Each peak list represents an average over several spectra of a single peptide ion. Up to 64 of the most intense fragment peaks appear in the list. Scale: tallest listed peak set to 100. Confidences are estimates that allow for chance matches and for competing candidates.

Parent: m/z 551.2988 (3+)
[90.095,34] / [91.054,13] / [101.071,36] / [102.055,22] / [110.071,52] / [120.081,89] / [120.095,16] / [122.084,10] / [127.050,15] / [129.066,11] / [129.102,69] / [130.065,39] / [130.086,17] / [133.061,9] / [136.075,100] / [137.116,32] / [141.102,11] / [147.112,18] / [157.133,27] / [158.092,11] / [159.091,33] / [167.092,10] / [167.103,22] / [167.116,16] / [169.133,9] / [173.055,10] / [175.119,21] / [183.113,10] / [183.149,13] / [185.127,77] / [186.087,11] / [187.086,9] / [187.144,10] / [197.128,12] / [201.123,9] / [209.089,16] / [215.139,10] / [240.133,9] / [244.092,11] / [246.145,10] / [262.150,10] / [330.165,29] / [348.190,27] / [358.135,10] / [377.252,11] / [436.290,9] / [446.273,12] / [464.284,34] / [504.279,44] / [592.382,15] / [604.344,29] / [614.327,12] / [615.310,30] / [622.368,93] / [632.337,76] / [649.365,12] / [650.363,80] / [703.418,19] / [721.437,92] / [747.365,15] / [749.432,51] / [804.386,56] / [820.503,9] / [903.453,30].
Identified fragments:
185.13 y1 +R(+10.01)
348.19 y2 +Y
504.28 y4 +GV
632.34 y5 +Q
747.37 y6 +D
804.39 y7 +G
903.45 y8 +V
377.25 b3 +R(+10.01)PL
464.28 b4 +S
650.36 b5 +W
749.43 b6 +V
167.12 y1-H2O
615.31 y5-NH3
446.27 b4-H2O
436.29 a4
622.37 a5
721.44 a6
358.14 int. GDQG
101.07 immonium Q
136.08 immonium Y
159.09 immonium W
Top candidate: R(+10.01)PLSWVVGDQGVYR(+10.01) 99%
Theoretical neutral mass: 1650.8745 Da; Matched intensity: 53%; Bonds covered: 10 of 13; Protein: NADH-quinone oxidoreductase subunit B (nuoB, P0AFC7); Organism: Escherichia coli; Stretches of unproven order: R1-L3, G11-V12

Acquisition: The specimen is from Escherichia coli. Frag. method: HCD.